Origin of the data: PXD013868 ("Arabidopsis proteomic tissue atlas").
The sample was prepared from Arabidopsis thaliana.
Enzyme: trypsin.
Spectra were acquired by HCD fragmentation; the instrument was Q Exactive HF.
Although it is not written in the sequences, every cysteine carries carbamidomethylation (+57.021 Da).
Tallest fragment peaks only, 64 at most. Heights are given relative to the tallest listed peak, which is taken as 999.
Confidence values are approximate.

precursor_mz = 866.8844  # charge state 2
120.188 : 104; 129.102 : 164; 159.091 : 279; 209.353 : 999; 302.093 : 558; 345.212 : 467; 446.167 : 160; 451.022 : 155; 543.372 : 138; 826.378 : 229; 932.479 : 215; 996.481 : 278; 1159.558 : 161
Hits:
1) SGWDQYGINYGM[Oxidation]PTK (prob. 0.90)
Elemental formula: C77H109N19O25S; Theoretical neutral mass: 1731.7563 Da; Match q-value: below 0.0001; Order not fixed by the main ion series: S1-D4, G7-I8, N9-M12, P13-K15
Assignments: 345.212 -> y3; 826.378 -> y7; 996.481 -> y9; 1159.558 -> y10; 446.167 -> b4; 129.102 -> y1-H2O; 932.479 -> y9-CH4SO; 159.091 -> imm W